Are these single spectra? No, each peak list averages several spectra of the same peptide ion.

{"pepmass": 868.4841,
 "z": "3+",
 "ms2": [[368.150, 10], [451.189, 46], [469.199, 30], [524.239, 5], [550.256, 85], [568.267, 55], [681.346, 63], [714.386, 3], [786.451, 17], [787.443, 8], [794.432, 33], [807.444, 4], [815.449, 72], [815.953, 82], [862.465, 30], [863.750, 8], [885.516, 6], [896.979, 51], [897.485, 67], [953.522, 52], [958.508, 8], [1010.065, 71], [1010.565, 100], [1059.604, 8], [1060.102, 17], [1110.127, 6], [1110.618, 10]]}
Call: QQQTVILYPSPGVGHIVPMVQLAK - 0.90
Chemical formula: C119H195N31O32S | Bond coverage: 8 of 23
Labelled peaks:
368.150: b3-NH3
469.199: b4-NH3
568.267: b5-NH3
681.346: b6-NH3
786.451: y7
787.443: y7 isotope
794.432: b7-NH3
815.449: y16++
815.953: y16++ isotope
862.465: precursor-H2O+++
885.516: y8
896.979: y17++
897.485: y17++ isotope
953.522: y18++
1010.065: y19++
1010.565: y19++ isotope
1059.604: y20++
1060.102: y20++ isotope
1110.127: y21++
1110.618: y21++ isotope

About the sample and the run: The material is from Zea mays. The fragments were produced by CID.